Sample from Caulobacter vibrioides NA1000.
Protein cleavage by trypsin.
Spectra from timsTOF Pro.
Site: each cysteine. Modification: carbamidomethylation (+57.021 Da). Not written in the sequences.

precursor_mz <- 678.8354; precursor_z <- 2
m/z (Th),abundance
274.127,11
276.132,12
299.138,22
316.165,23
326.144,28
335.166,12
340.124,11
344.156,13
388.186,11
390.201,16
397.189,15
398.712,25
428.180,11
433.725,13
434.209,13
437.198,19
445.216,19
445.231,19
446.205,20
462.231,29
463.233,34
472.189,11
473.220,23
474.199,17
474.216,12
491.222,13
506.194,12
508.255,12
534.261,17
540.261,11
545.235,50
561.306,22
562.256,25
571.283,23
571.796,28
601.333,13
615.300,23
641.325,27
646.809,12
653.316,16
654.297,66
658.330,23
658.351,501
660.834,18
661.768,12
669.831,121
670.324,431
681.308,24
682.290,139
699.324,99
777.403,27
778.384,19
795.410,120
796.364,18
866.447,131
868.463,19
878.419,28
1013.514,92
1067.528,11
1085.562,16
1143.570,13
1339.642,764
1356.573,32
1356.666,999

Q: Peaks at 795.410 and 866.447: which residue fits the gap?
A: A difference of 71.037 is observed; it matches alanine (A), residue mass 71.037.

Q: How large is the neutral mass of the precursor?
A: 1355.656 Da, which is the difference m/z − 1.00728 multiplied by 2.

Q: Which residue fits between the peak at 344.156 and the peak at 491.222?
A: A residue mass of 147.068, that of phenylalanine (F), matches the observed gap of 147.066.

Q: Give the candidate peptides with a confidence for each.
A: QSGAFAHPVTADR
Conf.: confident
Alternatives: -

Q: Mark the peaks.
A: GAF internal at 276.13, b4-H2O at 326.14, b4 at 344.16, y8^2 at 433.73, y4 at 462.23, b5-H2O at 473.22, b5-NH3 at 474.20, b5 at 491.22, b11^2 at 534.26, b6-NH3 at 545.24, y5 at 561.31, b6 at 562.26, y11^2 at 571.28, y6-NH3 at 641.33, y6 at 658.35, prec-H2O^2 at 669.83, prec-NH3^2 at 670.32, b7-H2O at 681.31, b7-NH3 at 682.29, b7 at 699.32, y7-H2O at 777.40, y7-NH3 at 778.38, y7 at 795.41, b8 at 796.36, y8 at 866.45, b9-NH3 at 878.42, y9 at 1013.51, b11 at 1067.53, prec at 1356.67

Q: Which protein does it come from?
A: Oligoendopeptidase F (CCNA_03422, A0A0H3CEW3), residues 358 to 370.

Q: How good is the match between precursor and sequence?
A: Calculated m/z: 678.8364; error: -1.4 ppm.

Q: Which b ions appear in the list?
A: b4, b5, b6, b7, b8 and b11.